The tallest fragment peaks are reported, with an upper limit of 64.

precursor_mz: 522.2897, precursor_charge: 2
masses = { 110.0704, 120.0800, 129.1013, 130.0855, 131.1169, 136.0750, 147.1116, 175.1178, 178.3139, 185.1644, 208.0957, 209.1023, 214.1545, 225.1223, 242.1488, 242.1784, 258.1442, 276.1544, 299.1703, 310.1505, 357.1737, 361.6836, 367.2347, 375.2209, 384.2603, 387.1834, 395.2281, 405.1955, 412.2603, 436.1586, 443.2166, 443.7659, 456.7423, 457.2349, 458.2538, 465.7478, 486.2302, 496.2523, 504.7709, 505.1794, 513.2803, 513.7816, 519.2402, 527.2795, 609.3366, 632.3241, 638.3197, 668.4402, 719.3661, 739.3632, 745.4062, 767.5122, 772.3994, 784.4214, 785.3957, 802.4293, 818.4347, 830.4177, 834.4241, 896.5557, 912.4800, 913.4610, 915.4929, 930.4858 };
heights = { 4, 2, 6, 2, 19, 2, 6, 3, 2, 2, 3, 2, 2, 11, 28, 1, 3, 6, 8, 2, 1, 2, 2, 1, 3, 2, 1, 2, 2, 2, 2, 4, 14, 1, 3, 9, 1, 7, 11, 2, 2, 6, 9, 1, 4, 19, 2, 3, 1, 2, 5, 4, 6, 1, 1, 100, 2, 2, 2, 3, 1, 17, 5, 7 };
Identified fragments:
147.1116: y1
276.1544: y2
405.1955: y3
519.2402: y4
632.3241: y5
745.4062: y6
802.4293: y7
930.4858: y8
465.7478: y8++
242.1488: b2
299.1703: b3
412.2603: b4
129.1013: y1-H2O
130.0855: y1-NH3
258.1442: y2-H2O
387.1834: y3-H2O
784.4214: y7-H2O
785.3957: y7-NH3
912.4800: y8-H2O
913.4610: y8-NH3
456.7423: y8-H2O++
457.2349: y8-NH3++
225.1223: b2-NH3
395.2281: b4-NH3
214.1545: a2
384.2603: a4
513.2803: precursor-H2O++
513.7816: precursor-NH3++
357.1737: LNE internal
Best hit: LQGILNEEK (0.99)
Molecular formula: C45H78N12O16 | Monoisotopic mass: 1042.5659 Da | Error: -1.0 ppm | Neutral mass: 1042.565 Da | Order not fixed by the main ion series: none

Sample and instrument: The study's record names Yarrowia lipolytica and Rhodotorula toruloides. Recorded for this sample: strain: IFO0880; material: cells; method: label-free data-dependent acquisition, Orbitrap Fusion Lumos. Proteolysis was carried out with trypsin. Peptides were fragmented with HCD.